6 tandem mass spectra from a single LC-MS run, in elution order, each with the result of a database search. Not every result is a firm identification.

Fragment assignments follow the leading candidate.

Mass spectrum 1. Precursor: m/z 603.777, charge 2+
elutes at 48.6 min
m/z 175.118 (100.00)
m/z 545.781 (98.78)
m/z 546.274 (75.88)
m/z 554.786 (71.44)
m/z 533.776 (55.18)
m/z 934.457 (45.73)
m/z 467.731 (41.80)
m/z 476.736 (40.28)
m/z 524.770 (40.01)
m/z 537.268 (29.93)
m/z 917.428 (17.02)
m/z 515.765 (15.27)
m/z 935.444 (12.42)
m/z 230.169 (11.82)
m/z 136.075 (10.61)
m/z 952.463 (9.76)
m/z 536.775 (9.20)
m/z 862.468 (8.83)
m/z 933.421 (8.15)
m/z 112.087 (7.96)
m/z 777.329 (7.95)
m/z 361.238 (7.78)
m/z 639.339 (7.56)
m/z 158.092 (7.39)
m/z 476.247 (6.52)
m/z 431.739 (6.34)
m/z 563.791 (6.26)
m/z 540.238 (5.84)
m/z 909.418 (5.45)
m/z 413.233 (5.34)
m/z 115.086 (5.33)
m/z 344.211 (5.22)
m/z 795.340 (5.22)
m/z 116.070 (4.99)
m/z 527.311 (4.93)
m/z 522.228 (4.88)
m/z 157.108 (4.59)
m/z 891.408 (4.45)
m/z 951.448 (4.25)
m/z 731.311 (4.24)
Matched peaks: Imm-R-NH3 = 112.087, Imm-Y = 136.075, y1-H2O = 157.108, y1-NH3 = 158.092, y1 = 175.118, cleaved tag = 230.169, b2 = 344.211, b3-H3PO4 = 413.233, b7-H3PO4++ = 467.731, y4-H2O = 522.228, y4 = 540.238, precursor-H3PO4++ = 554.786, b7-H3PO4 = 934.457
Possible identities:
1. (tmt)-GGS(ph)RSYDR (confidence 0.55)
2. (tmt)-GGSRS(ph)YDR (confidence 0.20)
Same sequence; the site is what is uncertain.
Precursor neutral mass: 1205.539 Da

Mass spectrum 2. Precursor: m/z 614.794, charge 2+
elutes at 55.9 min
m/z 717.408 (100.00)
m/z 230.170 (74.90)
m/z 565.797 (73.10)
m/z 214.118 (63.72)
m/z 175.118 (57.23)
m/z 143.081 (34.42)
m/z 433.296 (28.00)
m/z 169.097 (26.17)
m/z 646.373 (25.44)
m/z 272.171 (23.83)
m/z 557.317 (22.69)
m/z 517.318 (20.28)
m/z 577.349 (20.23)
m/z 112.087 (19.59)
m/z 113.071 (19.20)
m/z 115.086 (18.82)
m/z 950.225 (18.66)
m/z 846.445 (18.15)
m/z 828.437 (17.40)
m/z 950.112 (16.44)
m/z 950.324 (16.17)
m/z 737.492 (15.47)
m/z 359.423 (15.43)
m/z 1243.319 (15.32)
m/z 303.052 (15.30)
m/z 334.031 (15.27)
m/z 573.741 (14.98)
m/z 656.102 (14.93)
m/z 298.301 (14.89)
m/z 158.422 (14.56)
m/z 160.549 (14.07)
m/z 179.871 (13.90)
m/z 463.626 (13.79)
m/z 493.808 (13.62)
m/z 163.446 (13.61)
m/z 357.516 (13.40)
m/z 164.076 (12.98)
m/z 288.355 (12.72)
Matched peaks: none made
Possible identities: not identified
Precursor neutral mass: 1227.573 Da

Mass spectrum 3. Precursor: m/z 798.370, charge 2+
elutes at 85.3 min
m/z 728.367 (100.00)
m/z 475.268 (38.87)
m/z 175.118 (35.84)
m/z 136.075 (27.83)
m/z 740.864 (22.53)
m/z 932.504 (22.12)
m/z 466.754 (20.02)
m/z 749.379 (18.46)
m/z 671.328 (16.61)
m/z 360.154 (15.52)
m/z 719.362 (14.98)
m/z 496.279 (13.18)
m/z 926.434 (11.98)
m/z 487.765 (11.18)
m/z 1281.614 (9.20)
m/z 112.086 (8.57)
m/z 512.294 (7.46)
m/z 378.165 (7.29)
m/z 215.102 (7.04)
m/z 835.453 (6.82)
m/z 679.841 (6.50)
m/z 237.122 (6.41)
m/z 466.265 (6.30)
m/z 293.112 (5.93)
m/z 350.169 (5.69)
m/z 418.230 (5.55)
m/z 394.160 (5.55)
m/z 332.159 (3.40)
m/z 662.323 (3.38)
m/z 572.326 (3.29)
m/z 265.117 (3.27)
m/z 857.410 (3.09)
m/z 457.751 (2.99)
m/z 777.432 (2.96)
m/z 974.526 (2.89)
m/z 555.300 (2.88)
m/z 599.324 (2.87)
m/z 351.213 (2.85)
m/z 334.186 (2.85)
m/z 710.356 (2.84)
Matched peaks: Imm-R-NH3 = 112.086, Imm-Y = 136.075, y1 = 175.118, b2 = 215.102, a3 = 350.169, PPR internal = 351.213, b3-H2O = 360.154, b3 = 378.165, TYE internal = 394.160, y4 = 475.268, y9-H3PO4++ = 496.279, y5-NH3 = 555.300, y5 = 572.326, b12-H3PO4++ = 662.323, precursor-H3PO4++ = 749.379, b7 = 857.410, b8-H3PO4 = 926.434
Possible identities:
1. (ac)-ATYEPPRS(ph)PGSRR (confidence 0.95)
Calculated monoisotopic mass: 1594.7253 Da | Backbone bonds with an ion: 6 of 12 | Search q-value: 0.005 | Precursor neutral mass: 1594.725 Da

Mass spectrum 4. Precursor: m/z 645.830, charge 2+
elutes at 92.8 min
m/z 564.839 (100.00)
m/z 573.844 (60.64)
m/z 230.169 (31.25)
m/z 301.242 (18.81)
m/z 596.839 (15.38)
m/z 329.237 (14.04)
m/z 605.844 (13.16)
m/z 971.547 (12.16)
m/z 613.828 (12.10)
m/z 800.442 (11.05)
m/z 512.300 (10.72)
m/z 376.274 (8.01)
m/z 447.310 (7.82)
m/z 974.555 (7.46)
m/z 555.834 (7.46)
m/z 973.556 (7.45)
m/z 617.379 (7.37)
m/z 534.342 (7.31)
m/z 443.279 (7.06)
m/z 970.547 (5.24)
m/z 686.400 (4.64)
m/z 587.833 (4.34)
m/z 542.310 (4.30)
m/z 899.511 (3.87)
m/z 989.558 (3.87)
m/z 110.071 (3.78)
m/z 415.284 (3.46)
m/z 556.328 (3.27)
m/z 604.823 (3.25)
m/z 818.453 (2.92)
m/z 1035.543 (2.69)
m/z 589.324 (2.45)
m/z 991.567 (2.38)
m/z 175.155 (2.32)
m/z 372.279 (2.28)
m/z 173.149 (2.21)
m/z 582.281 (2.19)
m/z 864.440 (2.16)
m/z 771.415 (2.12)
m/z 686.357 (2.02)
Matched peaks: cleaved tag = 230.169, a1 = 301.242, b1 = 329.237, y1 = 376.274, a2 = 415.284, b2 = 443.279, y2 = 447.310, b3-H3PO4 = 512.300, y3 = 534.342, a3 = 582.281, precursor-H3PO4++ = 596.839, precursor-CH4SO++ = 613.828, y4-CH4SO = 617.379, y6-H3PO4 = 864.440
Possible identities:
1. (tmt)-VNS(ph)M(ox)SAK(tmt) (confidence 0.95)
Calculated monoisotopic mass: 1289.6456 Da | Backbone bonds with an ion: 5 of 6 | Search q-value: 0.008 | Precursor neutral mass: 1289.645 Da

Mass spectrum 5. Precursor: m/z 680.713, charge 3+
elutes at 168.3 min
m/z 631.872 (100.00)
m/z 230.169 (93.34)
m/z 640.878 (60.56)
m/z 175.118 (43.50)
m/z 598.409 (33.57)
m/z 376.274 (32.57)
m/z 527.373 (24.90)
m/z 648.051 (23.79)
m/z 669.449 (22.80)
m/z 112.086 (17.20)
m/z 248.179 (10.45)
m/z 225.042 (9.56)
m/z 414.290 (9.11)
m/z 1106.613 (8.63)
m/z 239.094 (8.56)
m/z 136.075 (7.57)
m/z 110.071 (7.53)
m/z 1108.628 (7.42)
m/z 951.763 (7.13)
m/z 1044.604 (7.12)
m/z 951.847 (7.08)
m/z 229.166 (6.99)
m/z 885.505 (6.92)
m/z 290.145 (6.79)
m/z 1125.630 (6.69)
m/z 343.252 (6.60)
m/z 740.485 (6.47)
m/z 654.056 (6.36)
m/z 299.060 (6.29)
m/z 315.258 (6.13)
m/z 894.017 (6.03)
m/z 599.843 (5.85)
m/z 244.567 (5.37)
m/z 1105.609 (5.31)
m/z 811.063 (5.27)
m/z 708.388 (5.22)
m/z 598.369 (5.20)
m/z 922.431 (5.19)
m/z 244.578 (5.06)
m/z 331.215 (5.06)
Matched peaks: Imm-R-NH3 = 112.086, y1 = 175.118, cleaved tag = 230.169, a1 = 315.258, y3++ = 331.215, b1 = 343.252, b2 = 414.290, b3 = 527.373, b4 = 598.409, precursor-H3PO4+++ = 648.051, b5 = 669.449, y13-H3PO4++ = 708.388, b6 = 740.485, y8-H3PO4 = 1044.604
Possible identities:
1. (tmt)-LALAAASAGSGS(ph)IK(tmt)ER (confidence 0.50)
2. (tmt)-LALAAASAGS(ph)GSIK(tmt)ER (confidence 0.30)
3. (tmt)-LALAAAS(ph)AGSGSIK(tmt)ER (confidence 0.10)
Same sequence; the site is what is uncertain.
Precursor neutral mass: 2039.117 Da

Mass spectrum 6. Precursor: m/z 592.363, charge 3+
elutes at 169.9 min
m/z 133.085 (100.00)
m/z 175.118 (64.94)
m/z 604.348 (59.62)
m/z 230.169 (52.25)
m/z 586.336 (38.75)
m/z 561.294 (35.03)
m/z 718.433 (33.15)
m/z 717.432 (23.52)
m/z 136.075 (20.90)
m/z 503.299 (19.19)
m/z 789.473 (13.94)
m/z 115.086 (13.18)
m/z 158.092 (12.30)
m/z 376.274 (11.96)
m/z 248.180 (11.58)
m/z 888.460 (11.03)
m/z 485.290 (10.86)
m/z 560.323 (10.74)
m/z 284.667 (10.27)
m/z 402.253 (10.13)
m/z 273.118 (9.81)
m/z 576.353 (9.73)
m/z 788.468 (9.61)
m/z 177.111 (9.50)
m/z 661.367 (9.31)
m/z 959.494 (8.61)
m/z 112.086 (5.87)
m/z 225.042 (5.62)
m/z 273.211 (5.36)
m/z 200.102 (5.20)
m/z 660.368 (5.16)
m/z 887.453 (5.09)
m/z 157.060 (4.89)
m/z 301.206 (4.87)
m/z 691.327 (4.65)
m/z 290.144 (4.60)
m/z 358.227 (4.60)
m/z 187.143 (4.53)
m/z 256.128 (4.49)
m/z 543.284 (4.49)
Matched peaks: Imm-R-NH3 = 112.086, y1-NH3 = 158.092, y1 = 175.118, cleaved tag = 230.169, a1 = 273.211, b1 = 301.206, b2 = 358.227, y3 = 402.253, b4 = 586.336
Possible identities:
1. (tmt)-AGVEILK(tmt)M(ox)GARR (confidence 0.70)
Precursor neutral mass: 1774.067 Da

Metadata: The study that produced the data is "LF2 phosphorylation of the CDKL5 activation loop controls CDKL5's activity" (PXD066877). The material is from Chlamydomonas reinhardtii. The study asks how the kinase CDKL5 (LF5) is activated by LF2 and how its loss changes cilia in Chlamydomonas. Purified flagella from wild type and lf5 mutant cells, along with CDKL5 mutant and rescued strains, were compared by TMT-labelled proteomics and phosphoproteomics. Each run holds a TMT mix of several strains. Conditions of this sample: method: TMT 6-plex, Q Exactive Plus. Digestion enzyme: trypsin. Fragmentation: HCD.